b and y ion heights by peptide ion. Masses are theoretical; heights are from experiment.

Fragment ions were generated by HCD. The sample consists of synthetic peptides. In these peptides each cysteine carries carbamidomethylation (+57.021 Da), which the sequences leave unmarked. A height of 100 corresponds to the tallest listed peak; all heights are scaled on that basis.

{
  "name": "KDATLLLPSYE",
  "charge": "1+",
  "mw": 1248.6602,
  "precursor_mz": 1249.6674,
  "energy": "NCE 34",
  "Mz": [148.060,244.129,311.124,315.166,398.156,416.214,495.209,529.298,608.293,642.382,755.466,852.519,939.551,1102.614],
  "I": [1,20,9,14,2,8,36,41,15,87,100,3,3,3],
  "annotation": ["y1","b2","y2","b3","y3","b4","y4","b5","y5","b6","b7","b8","b9","b10"]
}

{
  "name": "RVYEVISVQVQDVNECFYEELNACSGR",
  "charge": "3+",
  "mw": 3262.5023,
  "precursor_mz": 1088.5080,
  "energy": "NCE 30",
  "Mz": [175.119,232.140,256.177,319.172,419.240,479.203,537.801,548.283,550.240,587.335,647.351,664.283,708.878,760.435,777.367,847.467,879.955,906.410,946.536,1035.452,1074.594,1173.663,1198.516,1301.721,1345.584,1416.748,1505.615,1515.817,1634.657,1748.700],
  "I": [13,12,4,33,3,53,5,24,45,4,42,83,11,93,56,41,14,62,100,73,77,40,64,23,41,33,26,16,4,8],
  "annotation": ["y1","y2","b2","y3","b3","y4","b9++","b4","y5","b10++","b5","y6","b12++","b6","y7","b7","b15++","y8","b8","y9","b9","b10","y10","b11","y11","b12","y12","b13","y13","y14"]
}

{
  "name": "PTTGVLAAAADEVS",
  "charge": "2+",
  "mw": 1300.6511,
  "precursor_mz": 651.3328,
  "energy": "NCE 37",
  "Mz": [106.050,199.108,205.118,300.155,357.177,456.245,569.329,640.366,711.404,782.441,968.505],
  "I": [31,23,48,27,44,98,86,96,100,53,43],
  "annotation": ["y1","b2","y2","b3","b4","b5","b6","b7","b8","b9","b11"]
}

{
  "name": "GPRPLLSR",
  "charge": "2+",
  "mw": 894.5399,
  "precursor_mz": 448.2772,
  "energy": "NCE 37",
  "Mz": [155.081,175.119,261.163,262.151,293.190,311.183,317.705,371.240,375.235,419.767,488.319,521.319,585.372,634.404,721.436],
  "I": [13,59,1,6,3,22,1,2,6,4,7,21,100,16,7],
  "annotation": ["b2","y1","b5++","y2","y5++","b3","b6++","y6++","y3","y7++","y4","b5","y5","b6","b7"]
}

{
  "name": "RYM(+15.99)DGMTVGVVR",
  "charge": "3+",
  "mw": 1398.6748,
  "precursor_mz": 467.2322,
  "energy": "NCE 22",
  "Mz": [175.119,265.176,274.187,315.700,373.256,385.652,430.277,436.175,467.245,485.710,529.346,630.393,770.296,871.344,1027.434],
  "I": [2,3,3,2,4,7,100,8,22,2,16,16,13,15,1],
  "annotation": ["y1","y5++","y2","y6++","y3","b6++","y4","b7++","y9++","b8++","y5","y6","b6","b7","b9"]
}

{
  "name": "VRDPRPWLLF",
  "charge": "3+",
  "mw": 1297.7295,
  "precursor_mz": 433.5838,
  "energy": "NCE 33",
  "Mz": [166.086,256.177,279.170,312.682,361.209,371.204,454.248,510.791,567.333,624.358,907.490,1020.574],
  "I": [50,3,4,4,1,100,22,45,18,2,1,2],
  "annotation": ["y1","b2","y2","b5++","b6++","b3","b7++","b8++","b9++","b5","b7","b8"]
}

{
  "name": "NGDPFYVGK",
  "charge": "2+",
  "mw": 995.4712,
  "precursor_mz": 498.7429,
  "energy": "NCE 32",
  "Mz": [147.113,172.072,204.134,287.099,303.203,355.697,413.211,466.266,613.334,694.283,710.387,825.414,882.436],
  "I": [8,47,31,26,27,56,1,33,19,1,100,8,10],
  "annotation": ["y1","b2","y2","b3","y3","y6++","y7++","y4","y5","b6","y6","y7","y8"]
}

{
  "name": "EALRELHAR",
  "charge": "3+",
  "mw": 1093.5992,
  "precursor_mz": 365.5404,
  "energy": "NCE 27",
  "Mz": [175.119,192.111,201.087,246.156,248.653,313.174,383.215,391.225,425.233,447.767,460.751,470.272,483.286,496.299,599.315,625.342,712.399],
  "I": [23,67,3,83,32,3,100,22,1,64,3,5,65,8,10,7,6],
  "annotation": ["y1","y3++","b2","y2","y4++","y5++","y3","y6++","b7++","y7++","b8++","b4","y8++","y4","b5","y5","b6"]
}

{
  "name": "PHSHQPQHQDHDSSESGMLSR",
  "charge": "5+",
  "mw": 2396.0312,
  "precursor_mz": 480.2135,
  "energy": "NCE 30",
  "Mz": [175.119,188.121,235.119,253.641,262.151,294.138,342.664,375.235,406.694,443.866,459.210,477.221,482.208,506.276,511.219,540.230,563.297,583.244,587.268,612.254,631.262,650.329,665.295,722.809,766.325,809.841,874.362,946.389],
  "I": [16,6,31,3,50,4,2,100,2,3,6,5,9,20,13,8,19,10,8,6,10,8,4,4,6,3,3,7],
  "annotation": ["y1","y3++","b2","y4++","y2","b5++","b6++","y3","b7++","b11+++","b4","y9++","b12+++","y4","b13+++","b14+++","y5","b15+++","b5","b16+++","b17+++","y6","b11++","b12++","b13++","b14++","b15++","b17++"]
}

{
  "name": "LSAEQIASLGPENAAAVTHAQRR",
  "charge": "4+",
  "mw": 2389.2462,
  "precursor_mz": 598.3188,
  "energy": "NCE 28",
  "Mz": [175.119,201.123,272.160,401.203,434.249,469.768,474.252,493.259,505.286,529.262,530.953,540.805,559.964,597.826,642.346,662.347,710.874,713.383,739.385,739.385,795.927,800.415,839.443,874.961,970.520],
  "I": [2,8,1,3,3,3,44,21,11,16,6,7,2,21,12,10,86,8,100,100,12,11,33,10,2],
  "annotation": ["y1","b2","b3","b4","y7++","y8++","y13+++","y14+++","y9++","b5","y15+++","y10++","y16+++","y11++","b6","y12++","y13++","b7","y14++","b22+++","y15++","b8","y16++","y17++","b10"]
}

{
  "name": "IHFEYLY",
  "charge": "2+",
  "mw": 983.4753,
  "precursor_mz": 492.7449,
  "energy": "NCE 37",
  "Mz": [182.081,251.150,264.134,295.165,398.219,527.261,690.325,803.409],
  "I": [100,89,1,5,52,56,22,1],
  "annotation": ["y1","b2","b4++","y2","b3","b4","b5","b6"]
}